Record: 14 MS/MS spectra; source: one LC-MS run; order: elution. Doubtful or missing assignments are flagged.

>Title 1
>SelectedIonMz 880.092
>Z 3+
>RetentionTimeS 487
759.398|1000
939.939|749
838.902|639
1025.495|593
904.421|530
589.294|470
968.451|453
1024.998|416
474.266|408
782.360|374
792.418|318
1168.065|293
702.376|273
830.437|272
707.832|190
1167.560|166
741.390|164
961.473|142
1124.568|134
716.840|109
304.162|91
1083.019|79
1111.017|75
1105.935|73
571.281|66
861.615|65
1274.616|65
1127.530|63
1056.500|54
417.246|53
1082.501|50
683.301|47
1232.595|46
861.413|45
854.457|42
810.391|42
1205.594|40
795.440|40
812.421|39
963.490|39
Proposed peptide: TPDPSANPYLAFSAMLMAGLDGIER with an M+1 precursor 99%
PTMs: none | Backbone bonds with an ion: 13 of 24 | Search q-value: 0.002
Peaks accounted for: 759.398: y7, 589.294: y5, 474.266: y4, 702.376: y6, 830.437: y8, 741.390: y7-H2O, 961.473: y9, 304.162: y2, 571.281: y5-H2O, 1274.616: b12, 1127.530: b11, 1056.500: b10, 417.246: y3, 683.301: b7, 1205.594: y11, 812.421: y8-H2O

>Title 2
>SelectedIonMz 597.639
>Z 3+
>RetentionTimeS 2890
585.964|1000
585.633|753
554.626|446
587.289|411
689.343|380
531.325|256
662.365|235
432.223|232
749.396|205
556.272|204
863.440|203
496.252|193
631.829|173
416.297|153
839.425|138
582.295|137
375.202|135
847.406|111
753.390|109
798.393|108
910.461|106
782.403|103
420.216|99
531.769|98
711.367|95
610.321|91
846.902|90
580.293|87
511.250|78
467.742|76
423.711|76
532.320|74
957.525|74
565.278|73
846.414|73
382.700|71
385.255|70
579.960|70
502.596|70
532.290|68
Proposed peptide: EGVKN[Deamidated]VTAGANSMDIKR 99%
PTMs: deamidation on N5 | Backbone bonds with an ion: 13 of 16 | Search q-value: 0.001
Peaks accounted for: 554.626: y16³⁺, 689.343: y13²⁺, 531.325: y4, 662.365: y5, 432.223: y7²⁺, 749.396: y6, 556.272: b12-H2O²⁺, 863.440: y7, 496.252: y9²⁺, 631.829: y12²⁺, 416.297: y3, 839.425: b9-H2O, 582.295: y11²⁺, 375.202: y6²⁺, 753.390: y14²⁺, 910.461: b10-H2O, 782.403: b8-H2O, 420.216: b9-H2O²⁺, 531.769: y10²⁺, 711.367: b7-H2O, 610.321: b6-H2O, 511.250: b5-H2O, 467.742: y8²⁺, 423.711: y7-NH3²⁺, 565.278: b12²⁺, 846.414: y7-NH3, 502.596: y14³⁺

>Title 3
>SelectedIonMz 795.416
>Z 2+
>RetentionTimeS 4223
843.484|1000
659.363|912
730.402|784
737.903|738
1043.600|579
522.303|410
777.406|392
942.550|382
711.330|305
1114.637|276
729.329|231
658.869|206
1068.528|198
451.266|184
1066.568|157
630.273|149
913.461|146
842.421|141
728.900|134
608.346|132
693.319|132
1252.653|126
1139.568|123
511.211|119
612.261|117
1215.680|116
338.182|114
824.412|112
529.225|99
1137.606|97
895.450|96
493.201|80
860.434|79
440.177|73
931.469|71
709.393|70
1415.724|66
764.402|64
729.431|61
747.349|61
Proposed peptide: DGTTTATVLAHAIYR 99%
PTMs: none | Backbone bonds with an ion: 14 of 14 | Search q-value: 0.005
Peaks accounted for: 843.484: y7, 659.363: y5, 730.402: y6, 737.903: y14²⁺, 1043.600: y9, 522.303: y4, 942.550: y8, 1114.637: y10, 658.869: y12²⁺, 1068.528: b11, 451.266: y3, 630.273: b7-H2O, 913.461: b10-H2O, 842.421: b9-H2O, 728.900: y14-H2O²⁺, 608.346: y11²⁺, 1252.653: b13, 1139.568: b12, 1215.680: y11, 338.182: y2, 529.225: b6-H2O, 860.434: b9, 931.469: b10, 709.393: y13²⁺, 1415.724: b14, 747.349: b8

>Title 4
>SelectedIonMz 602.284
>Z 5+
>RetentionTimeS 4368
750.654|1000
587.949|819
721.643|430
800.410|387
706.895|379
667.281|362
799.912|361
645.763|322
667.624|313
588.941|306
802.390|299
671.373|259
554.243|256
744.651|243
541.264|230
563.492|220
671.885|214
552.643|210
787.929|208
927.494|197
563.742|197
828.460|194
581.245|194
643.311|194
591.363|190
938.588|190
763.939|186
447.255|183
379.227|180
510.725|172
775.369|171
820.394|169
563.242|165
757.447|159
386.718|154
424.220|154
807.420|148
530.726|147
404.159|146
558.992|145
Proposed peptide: none found

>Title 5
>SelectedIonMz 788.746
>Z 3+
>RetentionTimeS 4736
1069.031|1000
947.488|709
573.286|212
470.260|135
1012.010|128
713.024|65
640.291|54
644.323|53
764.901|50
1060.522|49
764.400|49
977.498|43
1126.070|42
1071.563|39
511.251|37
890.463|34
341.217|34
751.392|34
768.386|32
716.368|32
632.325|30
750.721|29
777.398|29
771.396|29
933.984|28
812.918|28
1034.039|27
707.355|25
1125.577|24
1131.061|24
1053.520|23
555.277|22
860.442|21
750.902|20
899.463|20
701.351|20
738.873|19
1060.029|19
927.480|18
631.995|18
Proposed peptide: IINEPTAASLAYGIDKVNQSMK with an M+1 precursor 90%
PTMs: none | Backbone bonds with an ion: 6 of 21 | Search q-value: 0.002
Peaks accounted for: 1069.031: y20²⁺, 947.488: y18²⁺, 470.260: b4, 1012.010: y19²⁺, 713.024: y20³⁺, 1060.522: y20-NH3²⁺, 1126.070: y21²⁺+i, 341.217: b3, 750.721: y21³⁺, 777.398: y14²⁺, 812.918: y15²⁺, 1125.577: y21²⁺, 1060.029: y20-H2O²⁺, 927.480: b18-NH3²⁺

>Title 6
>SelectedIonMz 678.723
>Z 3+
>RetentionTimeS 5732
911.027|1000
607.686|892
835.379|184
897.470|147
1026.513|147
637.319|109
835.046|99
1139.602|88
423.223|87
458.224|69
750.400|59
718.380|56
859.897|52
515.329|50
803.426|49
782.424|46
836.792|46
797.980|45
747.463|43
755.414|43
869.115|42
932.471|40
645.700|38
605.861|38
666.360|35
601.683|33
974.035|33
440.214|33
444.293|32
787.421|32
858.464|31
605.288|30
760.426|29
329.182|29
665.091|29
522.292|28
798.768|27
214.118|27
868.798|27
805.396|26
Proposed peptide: VNPETGLLQ[Deamidated]PLKEVAGIVR 80%; something unlisted 20%
Peaks accounted for: 911.027: y17²⁺, 607.686: y17³⁺, 515.329: y5, 797.980: y15²⁺, 747.463: y14²⁺, 645.700: y18³⁺, 605.861: y11²⁺, 440.214: b4, 444.293: y4, 787.421: b15-NH3²⁺, 760.426: b14²⁺, 214.118: b2

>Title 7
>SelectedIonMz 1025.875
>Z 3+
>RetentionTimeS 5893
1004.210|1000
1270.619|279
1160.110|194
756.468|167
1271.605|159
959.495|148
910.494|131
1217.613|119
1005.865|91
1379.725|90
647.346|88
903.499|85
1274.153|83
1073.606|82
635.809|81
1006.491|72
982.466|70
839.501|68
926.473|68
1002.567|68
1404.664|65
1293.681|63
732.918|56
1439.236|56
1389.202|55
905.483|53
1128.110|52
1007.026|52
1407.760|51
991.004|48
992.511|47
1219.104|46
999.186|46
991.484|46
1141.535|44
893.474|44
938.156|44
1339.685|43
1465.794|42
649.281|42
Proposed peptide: VVVTEIDPIKGLEAAMDGYAVM[Oxidation]PIKEAAK with an M+1 precursor 90%
PTMs: oxidation on M22 | Backbone bonds with an ion: 12 of 28 | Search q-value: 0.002
Peaks accounted for: 1004.210: prec-CH4SO³⁺, 1160.110: y22²⁺, 756.468: y7, 959.495: y27³⁺, 1217.613: y23²⁺, 647.346: y12²⁺, 903.499: y8, 1274.153: y24²⁺, 1073.606: y10, 982.466: y19-NH3²⁺, 839.501: y8-CH4SO, 926.473: y26³⁺, 1002.567: y9, 1293.681: y12, 732.918: b14²⁺, 1389.202: y26²⁺, 1128.110: y22-CH4SO²⁺, 991.004: y19²⁺, 992.511: b19-H2O²⁺

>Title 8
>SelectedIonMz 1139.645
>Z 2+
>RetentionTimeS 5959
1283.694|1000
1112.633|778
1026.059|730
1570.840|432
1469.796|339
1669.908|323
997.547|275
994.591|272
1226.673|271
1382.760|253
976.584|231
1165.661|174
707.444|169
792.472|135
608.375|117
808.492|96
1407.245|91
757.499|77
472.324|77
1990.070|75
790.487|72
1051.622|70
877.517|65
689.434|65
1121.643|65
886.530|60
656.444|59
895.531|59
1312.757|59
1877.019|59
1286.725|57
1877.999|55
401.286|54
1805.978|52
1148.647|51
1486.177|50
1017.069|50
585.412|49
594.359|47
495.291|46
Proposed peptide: LLGPGGIVTSVGNPEETALAIIR with an M+1 precursor 99%
PTMs: none | Backbone bonds with an ion: 17 of 22 | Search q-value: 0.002
Peaks accounted for: 1283.694: y12, 1112.633: y10, 1026.059: y21²⁺, 1570.840: y15, 1469.796: y14, 1669.908: y16, 997.547: y20²⁺, 994.591: b11, 1226.673: y11, 1382.760: y13, 976.584: b11-H2O, 1165.661: b13, 707.444: b8, 608.375: b7, 808.492: b9, 757.499: y7, 472.324: y4, 1990.070: b21, 790.487: b9-H2O, 1051.622: b12, 877.517: b10-H2O, 689.434: b8-H2O, 886.530: y8, 656.444: y6, 895.531: b10, 401.286: y3, 1805.978: b19, 585.412: y5, 495.291: b6

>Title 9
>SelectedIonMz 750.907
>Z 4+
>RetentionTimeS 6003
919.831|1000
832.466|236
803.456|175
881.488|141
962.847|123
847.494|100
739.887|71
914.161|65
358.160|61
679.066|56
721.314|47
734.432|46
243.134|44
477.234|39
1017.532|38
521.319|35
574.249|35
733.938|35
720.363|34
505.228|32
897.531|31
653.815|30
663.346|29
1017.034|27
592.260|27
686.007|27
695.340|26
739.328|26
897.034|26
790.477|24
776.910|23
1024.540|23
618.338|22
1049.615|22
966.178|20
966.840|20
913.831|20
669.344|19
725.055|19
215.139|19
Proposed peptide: LEDFSFPENKVNIENLLDLNVIKAPK with an M+1 precursor 90%
PTMs: none | Backbone bonds with an ion: 11 of 25 | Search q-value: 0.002
Peaks accounted for: 919.831: y24³⁺, 832.466: y22³⁺, 803.456: y21³⁺, 881.488: y23³⁺, 962.847: y25³⁺, 847.494: y15²⁺, 358.160: b3, 679.066: y18³⁺, 721.314: b6-H2O, 243.134: b2, 477.234: a4, 574.249: b5-H2O, 733.938: y13²⁺, 505.228: b4, 897.531: y16²⁺+i, 653.815: b11²⁺, 592.260: b5, 739.328: b6, 897.034: y16²⁺, 790.477: y14²⁺, 215.139: a2

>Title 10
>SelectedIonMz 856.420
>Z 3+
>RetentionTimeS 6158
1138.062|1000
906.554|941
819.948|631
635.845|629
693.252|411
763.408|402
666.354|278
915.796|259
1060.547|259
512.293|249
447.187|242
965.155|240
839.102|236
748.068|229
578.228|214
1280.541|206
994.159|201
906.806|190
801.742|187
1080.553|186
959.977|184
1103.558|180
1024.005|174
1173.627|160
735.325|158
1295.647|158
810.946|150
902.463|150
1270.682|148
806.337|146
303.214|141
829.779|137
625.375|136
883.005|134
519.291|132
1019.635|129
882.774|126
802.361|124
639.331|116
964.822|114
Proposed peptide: YKDLQDIIAILGMDELSDDDKR with an M+1 precursor 85%; something unlisted 15%
PTMs: none | Backbone bonds with an ion: 8 of 21 | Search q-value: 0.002
Peaks accounted for: 1138.062: y20²⁺, 1280.541: y11, 801.742: y21³⁺, 1080.553: y19²⁺, 1024.005: y18²⁺, 735.325: y6, 902.463: y16²⁺, 303.214: y2

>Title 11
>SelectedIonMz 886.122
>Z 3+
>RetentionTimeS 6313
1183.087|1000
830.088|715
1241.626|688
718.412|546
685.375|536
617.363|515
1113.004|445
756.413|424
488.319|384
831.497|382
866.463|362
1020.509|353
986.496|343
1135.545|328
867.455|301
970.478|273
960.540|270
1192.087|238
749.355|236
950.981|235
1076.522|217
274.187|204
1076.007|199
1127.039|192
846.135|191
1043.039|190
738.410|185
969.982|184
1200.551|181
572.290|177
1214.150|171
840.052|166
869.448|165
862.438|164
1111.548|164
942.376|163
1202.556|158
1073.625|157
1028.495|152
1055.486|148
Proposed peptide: TEDLLIAQPDTGEQ[Deamidated]ALEITETLVR 70%; TEDLLIAQ[Deamidated]PDTGEQALEITETLVR 15%; something unlisted 15%
Peaks accounted for for the leading candidate: 718.412: y6, 685.375: b6, 617.363: y5, 756.413: b7, 488.319: y4, 831.497: y7, 866.463: b8-H2O, 986.496: y18²⁺, 867.455: b8-NH3, 960.540: y8, 950.981: y17²⁺, 274.187: y2, 1043.039: y19²⁺, 738.410: b7-H2O, 572.290: b5, 1073.625: y9

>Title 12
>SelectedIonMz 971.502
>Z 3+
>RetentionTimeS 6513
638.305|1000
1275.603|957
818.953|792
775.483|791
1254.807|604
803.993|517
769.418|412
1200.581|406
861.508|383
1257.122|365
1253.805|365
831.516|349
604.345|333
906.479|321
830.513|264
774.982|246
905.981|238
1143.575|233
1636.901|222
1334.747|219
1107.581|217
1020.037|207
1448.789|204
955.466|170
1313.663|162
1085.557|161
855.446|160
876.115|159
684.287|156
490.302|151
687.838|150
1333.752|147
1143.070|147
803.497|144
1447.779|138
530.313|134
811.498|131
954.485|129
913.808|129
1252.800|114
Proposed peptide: TAIILDDMIDTAGTITHGATAAIDAGARR with an M+1 precursor 90%
PTMs: none | Backbone bonds with an ion: 10 of 28 | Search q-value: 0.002
Peaks accounted for: 1200.581: y24²⁺, 1257.122: y25²⁺, 906.479: y19²⁺+i, 905.981: y19²⁺, 1143.575: y23²⁺+i, 1020.037: y21²⁺, 1313.663: y26²⁺, 1085.557: y22²⁺, 855.446: y18²⁺, 876.115: y26³⁺, 1143.070: y23²⁺, 530.313: y5, 954.485: y20-H2O²⁺, 913.808: y27³⁺

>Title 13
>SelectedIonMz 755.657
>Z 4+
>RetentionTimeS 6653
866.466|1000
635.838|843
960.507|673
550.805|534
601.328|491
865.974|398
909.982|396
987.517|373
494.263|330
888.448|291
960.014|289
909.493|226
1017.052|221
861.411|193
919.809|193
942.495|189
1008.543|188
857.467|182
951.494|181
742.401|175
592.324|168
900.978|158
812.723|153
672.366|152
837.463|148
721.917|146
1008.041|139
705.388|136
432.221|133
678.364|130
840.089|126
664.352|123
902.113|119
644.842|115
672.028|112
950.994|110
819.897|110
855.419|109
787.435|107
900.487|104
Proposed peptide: KAM[Oxidation]LEDIAVLTSGTMIAEDLGLKLENVK with an M+1 precursor 50%; KAM[Oxidation]LEDIAVLTSGTMIAEDLGLKLEN[Deamidated]VK 10%; something unlisted 40%
Peaks accounted for for the leading candidate: 635.838: b12-H2O²⁺, 550.805: b10²⁺, 601.328: b11²⁺, 865.974: y16²⁺, 987.517: b9, 494.263: b9²⁺, 888.448: b8, 960.014: y18²⁺, 909.493: y17²⁺, 1008.543: y19-NH3²⁺+i, 857.467: y16-NH3²⁺, 951.494: y18-NH3²⁺, 592.324: b11-H2O²⁺, 900.978: y17-NH3²⁺, 837.463: y15²⁺, 1008.041: y19-NH3²⁺, 664.352: b13-H2O²⁺, 644.842: b12²⁺, 900.487: y17-H2O²⁺

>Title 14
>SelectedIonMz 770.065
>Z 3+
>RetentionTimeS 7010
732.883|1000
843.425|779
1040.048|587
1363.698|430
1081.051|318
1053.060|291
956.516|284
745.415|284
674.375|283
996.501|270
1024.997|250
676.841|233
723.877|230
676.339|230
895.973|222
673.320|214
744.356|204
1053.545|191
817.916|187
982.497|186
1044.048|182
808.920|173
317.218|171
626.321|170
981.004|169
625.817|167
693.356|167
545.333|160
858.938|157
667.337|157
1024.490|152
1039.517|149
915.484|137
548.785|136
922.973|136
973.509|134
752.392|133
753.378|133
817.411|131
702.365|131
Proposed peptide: AMLEDIAVLTSGTM[Oxidation]IAEDLGLK with an M+1 precursor 99%
PTMs: oxidation on M14 | Backbone bonds with an ion: 11 of 21 | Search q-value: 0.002
Peaks accounted for: 732.883: y14²⁺, 843.425: b8, 1053.060: y20²⁺, 956.516: b9, 745.415: y7, 674.375: y6, 996.501: y19²⁺, 676.841: y13²⁺+i, 723.877: y14-H2O²⁺, 676.339: y13²⁺, 673.320: b6, 744.356: b7, 1044.048: y20-H2O²⁺, 808.920: y16-H2O²⁺, 317.218: y3, 626.321: y12²⁺+i, 625.817: y12²⁺, 545.333: y5, 667.337: y13-H2O²⁺, 922.973: y18-H2O²⁺

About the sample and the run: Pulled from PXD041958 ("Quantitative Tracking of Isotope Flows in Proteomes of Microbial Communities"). Recorded for this sample: organism: acid mine drainage microbial community; material: biofilm; time: time point 0; setting: laboratory bioreactor, 40 °C, aerobic. Digest: trypsin. The peptide ions were fragmented by CID; the mass spectrometer was LTQ Orbitrap Velos.